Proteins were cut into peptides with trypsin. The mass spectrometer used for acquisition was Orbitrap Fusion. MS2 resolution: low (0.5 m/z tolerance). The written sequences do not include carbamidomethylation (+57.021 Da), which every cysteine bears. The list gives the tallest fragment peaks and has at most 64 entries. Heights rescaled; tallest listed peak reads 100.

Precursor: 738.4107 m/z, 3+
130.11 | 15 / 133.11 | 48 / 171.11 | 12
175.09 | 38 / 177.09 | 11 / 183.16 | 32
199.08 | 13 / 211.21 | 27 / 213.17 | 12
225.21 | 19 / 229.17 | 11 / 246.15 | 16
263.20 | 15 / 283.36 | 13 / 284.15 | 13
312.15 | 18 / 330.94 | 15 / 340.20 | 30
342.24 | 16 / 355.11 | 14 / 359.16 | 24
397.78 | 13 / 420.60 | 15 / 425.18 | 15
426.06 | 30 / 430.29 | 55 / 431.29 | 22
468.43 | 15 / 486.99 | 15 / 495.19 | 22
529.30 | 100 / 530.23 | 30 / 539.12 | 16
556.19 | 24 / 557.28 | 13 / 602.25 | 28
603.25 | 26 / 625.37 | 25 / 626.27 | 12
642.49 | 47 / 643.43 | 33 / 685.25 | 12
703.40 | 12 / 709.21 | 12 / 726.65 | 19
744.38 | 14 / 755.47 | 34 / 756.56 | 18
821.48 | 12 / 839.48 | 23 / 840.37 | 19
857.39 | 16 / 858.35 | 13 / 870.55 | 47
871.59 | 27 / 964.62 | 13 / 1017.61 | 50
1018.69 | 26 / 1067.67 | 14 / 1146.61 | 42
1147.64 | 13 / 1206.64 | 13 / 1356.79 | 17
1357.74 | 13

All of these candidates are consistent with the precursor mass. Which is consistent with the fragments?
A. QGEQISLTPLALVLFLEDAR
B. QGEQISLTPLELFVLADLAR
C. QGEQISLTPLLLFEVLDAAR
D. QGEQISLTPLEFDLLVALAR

Answer: D
In terms of matched b and y ions, the counts are 10 for A, 11 for B, 9 for C and 15 for D.

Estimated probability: 0.99
Fragment annotation: [(175.09, "y1"), (246.15, "y2"), (359.16, "y3"), (425.18, "b4-H2O"), (430.29, "y4"), (431.29, "y4 M+1"), (529.30, "y5"), (530.23, "y5 M+1"), (556.19, "b5"), (625.37, "y6-NH3"), (642.49, "y6"), (755.47, "y7"), (756.56, "y7 M+1"), (839.48, "b8-H2O"), (857.39, "b8"), (870.55, "y8"), (871.59, "y8 M+1"), (1017.61, "y9"), (1018.69, "y9 M+1"), (1067.67, "b10"), (1146.61, "y10"), (1147.64, "y10 M+1"), (1356.79, "y12"), (1357.74, "y12 M+1")]